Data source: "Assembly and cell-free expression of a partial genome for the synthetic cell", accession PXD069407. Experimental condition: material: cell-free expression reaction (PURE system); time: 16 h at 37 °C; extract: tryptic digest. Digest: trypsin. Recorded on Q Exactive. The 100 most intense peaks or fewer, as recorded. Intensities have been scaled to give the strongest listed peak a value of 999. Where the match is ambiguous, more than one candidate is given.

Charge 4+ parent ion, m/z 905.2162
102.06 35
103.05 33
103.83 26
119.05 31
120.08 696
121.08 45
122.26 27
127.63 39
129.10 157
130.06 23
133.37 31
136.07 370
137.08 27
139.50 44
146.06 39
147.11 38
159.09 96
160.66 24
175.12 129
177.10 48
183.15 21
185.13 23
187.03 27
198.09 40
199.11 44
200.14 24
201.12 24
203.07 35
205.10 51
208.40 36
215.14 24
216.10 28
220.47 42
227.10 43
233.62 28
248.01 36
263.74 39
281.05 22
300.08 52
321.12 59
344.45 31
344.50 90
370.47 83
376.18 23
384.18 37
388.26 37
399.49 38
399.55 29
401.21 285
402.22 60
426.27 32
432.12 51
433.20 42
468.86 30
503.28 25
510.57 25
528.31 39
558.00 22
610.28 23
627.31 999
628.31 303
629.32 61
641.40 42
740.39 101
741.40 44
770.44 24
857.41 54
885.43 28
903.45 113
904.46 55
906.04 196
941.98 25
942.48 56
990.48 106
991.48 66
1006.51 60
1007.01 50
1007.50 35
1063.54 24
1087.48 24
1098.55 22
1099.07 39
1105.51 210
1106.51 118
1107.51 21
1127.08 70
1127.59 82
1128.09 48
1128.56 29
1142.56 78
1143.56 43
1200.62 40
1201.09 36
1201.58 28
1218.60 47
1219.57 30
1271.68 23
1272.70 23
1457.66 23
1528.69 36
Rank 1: GSALKALEGDAEWEAKILELAGFLDSYIPEPER (confidence 99%)
Calculated monoisotopic mass: 3616.8301 Da; Bonds covered: 16 of 32; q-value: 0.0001; Neutral mass: 3616.836 Da
Peak annotations: [(102.06, "immonium E"), (120.08, "immonium F"), (121.08, "immonium F M+1"), (136.07, "immonium Y"), (137.08, "immonium Y M+1"), (159.09, "immonium W"), (175.12, "y1"), (177.10, "int(GF-CO)"), (185.13, "int(AL)"), (198.09, "b3-H2O"), (199.11, "int(PE-CO)"), (200.14, "int(KA)"), (203.07, "int(DS)"), (205.10, "int(GF)"), (216.10, "b3"), (227.10, "int(PE)"), (376.18, "int(FLD)"), (384.18, "y3-NH3"), (401.21, "y3"), (402.22, "y3 M+1"), (433.20, "int(GFLD)"), (528.31, "b6"), (610.28, "y5-NH3"), (627.31, "y5"), (628.31, "y5 M+1"), (629.32, "y5 M+2"), (641.40, "b7"), (740.39, "y6"), (741.40, "y6 M+1"), (770.44, "b8"), (885.43, "y7-H2O"), (903.45, "y7"), (904.46, "y7 M+1"), (942.48, "b10"), (990.48, "y8"), (991.48, "y8 M+1"), (1006.51, "b19++"), (1007.01, "b19++ M+1"), (1105.51, "y9"), (1106.51, "y9 M+1"), (1127.08, "b22++"), (1127.59, "b22++ M+1"), (1128.09, "b22++ M+2"), (1142.56, "b12"), (1143.56, "b12 M+1"), (1200.62, "b23++"), (1218.60, "y10")]